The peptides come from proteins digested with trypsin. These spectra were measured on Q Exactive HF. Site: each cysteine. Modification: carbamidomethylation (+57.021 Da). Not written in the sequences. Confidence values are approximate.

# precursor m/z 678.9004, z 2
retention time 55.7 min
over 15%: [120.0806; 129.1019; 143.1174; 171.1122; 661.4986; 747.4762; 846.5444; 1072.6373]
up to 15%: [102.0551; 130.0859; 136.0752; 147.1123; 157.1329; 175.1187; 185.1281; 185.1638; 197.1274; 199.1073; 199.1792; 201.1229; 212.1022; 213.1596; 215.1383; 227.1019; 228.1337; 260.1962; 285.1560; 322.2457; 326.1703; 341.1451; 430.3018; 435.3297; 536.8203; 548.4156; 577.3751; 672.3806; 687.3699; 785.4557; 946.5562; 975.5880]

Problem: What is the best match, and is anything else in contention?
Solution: AVNPEVGIFGILK
Confidence in the match: 99%

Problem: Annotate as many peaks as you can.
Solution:
a(2) 143.12
b(2) 171.11
imm F 120.08
y(10) 1072.64
y(1)-H2O 129.10
y(7) 747.48
y(8) 846.54
y(1) 147.11
PE internal 227.10
y(5) 577.38
y(10)²⁺ 536.82
b(3) 285.16
NP internal 212.10
PE-CO internal 199.11
y(2) 260.20
y(1)-NH3 130.09
PEV internal 326.17
y(9) 975.59
y(4) 430.30
imm E 102.06
NPE internal 341.15